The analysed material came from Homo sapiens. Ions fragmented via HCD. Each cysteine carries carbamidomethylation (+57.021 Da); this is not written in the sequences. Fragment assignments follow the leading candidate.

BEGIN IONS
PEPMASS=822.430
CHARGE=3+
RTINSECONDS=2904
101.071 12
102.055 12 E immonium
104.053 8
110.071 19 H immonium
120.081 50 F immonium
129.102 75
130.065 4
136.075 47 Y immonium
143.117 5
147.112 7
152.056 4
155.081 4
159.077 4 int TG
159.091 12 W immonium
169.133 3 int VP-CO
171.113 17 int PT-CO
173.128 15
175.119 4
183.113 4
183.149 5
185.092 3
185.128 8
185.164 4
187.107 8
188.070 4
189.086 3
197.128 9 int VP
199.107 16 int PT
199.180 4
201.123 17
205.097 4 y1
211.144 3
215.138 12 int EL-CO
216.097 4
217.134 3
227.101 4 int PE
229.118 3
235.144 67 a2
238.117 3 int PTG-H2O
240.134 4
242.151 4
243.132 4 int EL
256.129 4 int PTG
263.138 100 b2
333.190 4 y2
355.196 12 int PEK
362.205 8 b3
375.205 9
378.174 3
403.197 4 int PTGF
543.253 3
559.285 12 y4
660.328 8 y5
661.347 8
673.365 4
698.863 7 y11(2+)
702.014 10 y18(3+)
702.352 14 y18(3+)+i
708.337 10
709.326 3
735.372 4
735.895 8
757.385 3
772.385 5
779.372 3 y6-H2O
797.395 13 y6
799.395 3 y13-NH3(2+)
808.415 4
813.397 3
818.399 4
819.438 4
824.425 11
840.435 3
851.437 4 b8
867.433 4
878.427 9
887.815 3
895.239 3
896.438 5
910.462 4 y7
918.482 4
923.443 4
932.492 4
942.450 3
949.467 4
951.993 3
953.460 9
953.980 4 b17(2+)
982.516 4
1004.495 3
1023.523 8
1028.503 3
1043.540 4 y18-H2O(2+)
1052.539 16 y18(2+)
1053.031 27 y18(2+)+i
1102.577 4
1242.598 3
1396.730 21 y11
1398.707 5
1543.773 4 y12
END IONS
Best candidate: VYVPTGFSAFPFELLHTPEKW [fairly confident, 90%]
Elemental formula: C122H169N25O30 | Monoisotopic mass: 2464.2467 Da | From protein: Epoxide hydrolase 1 (EPHX1, P07099) | Residues: 392-412 | Measured neutral mass: 2464.268 Da | Order not fixed by the main ion series: V1-Y2, P4-S8, P11-L14, P18-E19